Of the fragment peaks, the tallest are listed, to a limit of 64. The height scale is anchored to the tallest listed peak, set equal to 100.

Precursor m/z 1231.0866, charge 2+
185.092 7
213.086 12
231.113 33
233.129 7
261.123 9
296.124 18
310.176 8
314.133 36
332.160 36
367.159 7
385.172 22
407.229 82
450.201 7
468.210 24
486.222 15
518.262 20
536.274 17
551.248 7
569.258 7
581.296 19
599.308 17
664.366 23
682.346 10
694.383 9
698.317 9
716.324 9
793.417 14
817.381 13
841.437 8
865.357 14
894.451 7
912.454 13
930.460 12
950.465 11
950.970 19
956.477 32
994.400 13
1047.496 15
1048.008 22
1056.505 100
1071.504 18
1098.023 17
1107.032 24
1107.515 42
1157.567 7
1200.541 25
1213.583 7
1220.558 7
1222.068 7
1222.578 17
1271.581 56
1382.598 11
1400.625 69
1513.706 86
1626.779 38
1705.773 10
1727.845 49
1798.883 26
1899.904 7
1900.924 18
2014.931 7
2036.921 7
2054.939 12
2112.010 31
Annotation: 1056.505 is y(18)++, 1513.706 is y(12)+, 407.229 is y(3)+, 1400.625 is y(11)+, 1271.581 is y(10)+, 1727.845 is y(14)+, 1626.779 is y(13)+, 314.133 is internal TPD, 332.160 is b(3)-H2O+, 231.113 is b(2)-H2O+, 956.477 is y(7)+, 2112.010 is y(18)+, 1798.883 is y(15)+, 1200.541 is y(9)+, 1107.032 is y(19)++, 664.366 is y(5)+, 385.172 is internal PDTA, 1048.008 is y(18)-NH3++, 518.262 is y(4)-H2O+, 950.970 is y(16)++ 13C, 1071.504 is y(8)+, 296.124 is internal TPD-H2O, 599.308 is internal PDTATL, 1222.578 is parent-NH3++, 536.274 is y(4)+, 1098.023 is y(19)-H2O++, 1047.496 is y(18)-H2O++, 486.222 is internal PDTAT, 793.417 is y(6)+, 817.381 is b(8)-H2O+, 213.086 is internal PD, 930.460 is b(9)-H2O+, 2054.939 is b(18)+, 1382.598 is y(11)-H2O+, 950.465 is y(16)++, 716.324 is b(7)-H2O+, 261.123 is internal PY, 310.176 is y(2)+, 1222.068 is parent-H2O++, 185.092 is internal PD-CO, 233.129 is internal PY-CO, 2014.931 is y(17)+, 1899.904 is y(16)+, 1157.567 is y(20)++, 2036.921 is b(18)-H2O+
Sequence: FTTPDTATLLEAEDYEKEPYK
Match confidence: very strong, 99%
Close rivals: n/a
PTMs: none
Chemical formula: C111H165N23O40
Calculated mass: 2460.1584 Da
Backbone bonds with an ion: 19 of 20
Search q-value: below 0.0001
Protein match: Beta sliding clamp (dnaN, O67725)
Residues: 335-355
Protein's organism: Aquifex aeolicus
Observed mass: 2460.159 Da
Stretches of unproven order: Y20-K21

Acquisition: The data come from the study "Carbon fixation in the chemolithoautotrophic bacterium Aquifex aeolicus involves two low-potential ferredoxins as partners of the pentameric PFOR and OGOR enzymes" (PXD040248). Organism: Aquifex aeolicus. The sample: strain: VF5; material: cells; medium: SME mineral medium with thiosulfate under H2/CO2; time: late exponential phase; extract: total protein extract (5% SDS), S-Trap digestion. enzyme=trypsin. Fragmentation by HCD; spectra measured on Q Exactive.